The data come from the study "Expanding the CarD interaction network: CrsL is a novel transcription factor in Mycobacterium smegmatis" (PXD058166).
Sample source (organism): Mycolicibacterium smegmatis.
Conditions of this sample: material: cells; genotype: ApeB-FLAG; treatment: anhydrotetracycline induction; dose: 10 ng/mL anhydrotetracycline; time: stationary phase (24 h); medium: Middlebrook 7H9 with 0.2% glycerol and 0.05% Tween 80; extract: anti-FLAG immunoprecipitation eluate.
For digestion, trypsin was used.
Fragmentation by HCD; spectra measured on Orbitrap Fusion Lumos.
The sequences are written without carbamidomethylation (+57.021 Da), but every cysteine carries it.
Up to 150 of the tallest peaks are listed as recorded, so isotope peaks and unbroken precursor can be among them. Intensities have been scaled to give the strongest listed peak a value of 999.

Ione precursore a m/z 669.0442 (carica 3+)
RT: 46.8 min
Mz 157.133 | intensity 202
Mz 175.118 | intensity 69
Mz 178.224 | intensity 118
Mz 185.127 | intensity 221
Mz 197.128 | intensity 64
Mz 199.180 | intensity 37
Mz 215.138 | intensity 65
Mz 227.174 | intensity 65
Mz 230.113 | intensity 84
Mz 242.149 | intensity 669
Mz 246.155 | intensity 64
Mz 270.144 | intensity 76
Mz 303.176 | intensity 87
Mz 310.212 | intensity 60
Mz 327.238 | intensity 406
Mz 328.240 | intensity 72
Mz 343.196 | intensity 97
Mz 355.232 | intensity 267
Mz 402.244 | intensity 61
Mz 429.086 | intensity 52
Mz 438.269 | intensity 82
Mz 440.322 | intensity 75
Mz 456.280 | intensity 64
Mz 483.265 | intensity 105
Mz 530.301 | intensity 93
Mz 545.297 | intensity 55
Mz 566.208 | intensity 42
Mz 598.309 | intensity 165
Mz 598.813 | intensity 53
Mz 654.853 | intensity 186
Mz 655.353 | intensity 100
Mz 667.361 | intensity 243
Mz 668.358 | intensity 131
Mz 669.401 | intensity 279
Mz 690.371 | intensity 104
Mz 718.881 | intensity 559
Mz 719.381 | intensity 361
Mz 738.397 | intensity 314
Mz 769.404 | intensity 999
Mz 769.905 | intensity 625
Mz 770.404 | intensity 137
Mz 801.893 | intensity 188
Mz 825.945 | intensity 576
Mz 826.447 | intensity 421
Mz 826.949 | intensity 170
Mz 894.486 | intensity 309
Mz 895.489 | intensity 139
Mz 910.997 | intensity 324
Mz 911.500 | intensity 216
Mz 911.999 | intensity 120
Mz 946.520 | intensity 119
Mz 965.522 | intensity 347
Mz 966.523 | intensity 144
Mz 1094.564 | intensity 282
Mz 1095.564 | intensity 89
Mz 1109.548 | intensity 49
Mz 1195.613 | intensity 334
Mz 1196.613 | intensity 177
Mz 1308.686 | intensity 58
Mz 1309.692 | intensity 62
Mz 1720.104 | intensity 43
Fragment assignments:
ion	m/z
y(1)	175.118
y(2)	303.176
y(3)	402.244
y(4)	530.301
y(5)	667.361
y(6)	738.397
y(8)	894.486
y(9)	965.522
y(9)^2+	483.265
y(10)	1094.564
y(11)	1195.613
y(11)^2+	598.309
y(12)	1308.686
y(12)^2+	654.853
y(13)^2+	690.371
y(14)^2+	718.881
y(15)^2+	769.404
y(16)^2+	825.945
y(18)^2+	910.997
y(19)^2+	946.520
b(2)	185.127
b(3)	242.149
b(4)	355.232
a(2)	157.133
a(4)	327.238
LT-18 internal	197.128
LL-28 internal	199.180
LT internal	215.138
LL internal	227.174
TGA internal	230.113
LTGA internal	343.196
a(4) isotope	328.240
y(11)^2+ isotope	598.813
y(12)^2+ isotope	655.353
y(14)^2+ isotope	719.381
y(15)^2+ isotope	769.905
y(15)^2+ 2nd isotope	770.404
y(16)^2+ isotope	826.447
y(16)^2+ 2nd isotope	826.949
y(8) isotope	895.489
y(18)^2+ isotope	911.500
y(18)^2+ 2nd isotope	911.999
y(9) isotope	966.523
y(10) isotope	1095.564
y(11) isotope	1196.613
y(12) isotope	1309.692
Peptide matches:
1. LAGLLTGALTEAGVAHQVQR | confident, 99%
PTMs: none; Elemental formula: C87H149N27O27; Theoretical neutral mass: 2004.1116 Da; Error: -0.4 ppm; Cleavages seen: 18 of 19; Protein: Glutamate-1-semialdehyde 2,1-aminomutase (hemL, A0QR33); Precursor neutral mass: 2004.111 Da